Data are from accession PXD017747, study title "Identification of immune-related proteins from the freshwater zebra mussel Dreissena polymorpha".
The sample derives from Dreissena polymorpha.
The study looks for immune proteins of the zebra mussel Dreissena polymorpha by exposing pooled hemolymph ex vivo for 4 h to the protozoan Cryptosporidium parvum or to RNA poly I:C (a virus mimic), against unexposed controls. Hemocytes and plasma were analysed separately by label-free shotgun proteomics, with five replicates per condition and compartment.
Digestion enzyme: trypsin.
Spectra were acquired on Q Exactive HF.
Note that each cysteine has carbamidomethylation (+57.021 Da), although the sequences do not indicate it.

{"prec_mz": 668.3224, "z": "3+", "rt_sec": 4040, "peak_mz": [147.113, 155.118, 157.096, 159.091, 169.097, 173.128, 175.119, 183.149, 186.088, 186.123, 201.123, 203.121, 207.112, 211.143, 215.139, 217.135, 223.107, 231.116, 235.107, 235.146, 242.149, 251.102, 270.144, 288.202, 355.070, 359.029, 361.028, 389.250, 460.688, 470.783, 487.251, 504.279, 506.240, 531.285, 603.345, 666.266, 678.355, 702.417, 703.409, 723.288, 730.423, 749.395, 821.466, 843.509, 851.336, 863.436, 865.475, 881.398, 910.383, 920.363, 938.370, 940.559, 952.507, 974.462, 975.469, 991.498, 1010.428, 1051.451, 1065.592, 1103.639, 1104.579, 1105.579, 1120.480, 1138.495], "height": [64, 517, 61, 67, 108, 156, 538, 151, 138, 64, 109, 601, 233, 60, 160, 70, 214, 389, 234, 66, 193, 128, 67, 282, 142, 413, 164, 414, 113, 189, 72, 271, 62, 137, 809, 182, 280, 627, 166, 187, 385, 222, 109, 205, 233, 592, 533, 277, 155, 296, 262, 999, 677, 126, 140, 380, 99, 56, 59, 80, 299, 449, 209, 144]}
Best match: ARDYCGQSLSYVVDTLR
P(correct): 90%
Modifications: only the fixed ones; Observed mass: 2001.945 Da; Order taken from the database: A1-Y4
Fragment annotation: 175.119: y1+ | 186.123: y3-H2O++ | 288.202: y2+ | 389.250: y3+ | 460.688: b8-H2O++ | 487.251: y4-NH3+ | 504.279: y4+ | 506.240: b4+ | 603.345: y5+ | 666.266: b5+ | 702.417: y6+ | 723.288: b6+ | 851.336: b7+ | 865.475: y7+ | 910.383: a8+ | 920.363: b8-H2O+ | 938.370: b8+ | 952.507: y8+ | 1051.451: b9+ | 1065.592: y9+ | 1120.480: b10-H2O+ | 1138.495: b10+
Looks chimeric with: VMLQNAFNEIR [z=2] - 231.116: b2+ | 531.285: y4+ | 678.355: y5+ | 749.395: y6+ | 863.436: y7+ | 991.498: y8+ | 1104.579: y9+